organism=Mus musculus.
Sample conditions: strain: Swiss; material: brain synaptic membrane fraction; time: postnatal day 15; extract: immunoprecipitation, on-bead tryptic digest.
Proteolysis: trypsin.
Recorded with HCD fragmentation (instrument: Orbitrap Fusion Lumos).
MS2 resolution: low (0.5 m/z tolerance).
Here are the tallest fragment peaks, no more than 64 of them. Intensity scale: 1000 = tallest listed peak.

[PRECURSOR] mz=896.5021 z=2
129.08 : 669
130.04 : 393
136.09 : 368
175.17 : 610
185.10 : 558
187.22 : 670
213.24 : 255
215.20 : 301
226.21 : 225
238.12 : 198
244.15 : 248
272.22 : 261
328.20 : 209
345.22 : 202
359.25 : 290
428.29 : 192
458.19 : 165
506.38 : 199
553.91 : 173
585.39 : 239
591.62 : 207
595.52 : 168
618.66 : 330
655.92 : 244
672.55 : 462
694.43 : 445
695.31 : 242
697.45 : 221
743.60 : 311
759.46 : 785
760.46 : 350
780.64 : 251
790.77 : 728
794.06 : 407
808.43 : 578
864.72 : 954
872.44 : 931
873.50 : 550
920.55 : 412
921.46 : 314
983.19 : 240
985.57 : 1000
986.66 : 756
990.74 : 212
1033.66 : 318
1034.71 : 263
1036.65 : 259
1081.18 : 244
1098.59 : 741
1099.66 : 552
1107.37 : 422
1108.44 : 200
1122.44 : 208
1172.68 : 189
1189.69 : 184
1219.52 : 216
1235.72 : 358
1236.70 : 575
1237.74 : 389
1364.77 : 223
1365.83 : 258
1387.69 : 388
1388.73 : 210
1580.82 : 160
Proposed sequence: LVSQEHLLLSSPEALR
Estimated confidence: 99%
Monoisotopic mass: 1790.9890 Da
Error: +0.3 ppm
Cleavages seen: 11 of 15
Source protein: Protein shisa-7 (Shisa7, Q8C3Q5)
Location: 428-443
Species: Mus musculus
Precursor neutral mass: 1790.990 Da
Peak annotations: 175.17 [y1+], 185.10 [a2+], 213.24 [b2+], 272.22 [a3+], 359.25 [y3+], 428.29 [b4+], 585.39 [y5+], 618.66 [y11++], 672.55 [y6+], 694.43 [b6+], 695.31 [b6+ M+1], 759.46 [y7+], 760.46 [y7+ M+1], 790.77 [y14++], 872.44 [y8+], 873.50 [y8+ M+1], 920.55 [b8+], 985.57 [y9+], 986.66 [y9+ M+1], 1033.66 [b9+], 1034.71 [b9+ M+1], 1098.59 [y10+], 1099.66 [y10+ M+1], 1189.69 [b11-H2O+], 1235.72 [y11+], 1364.77 [y12+]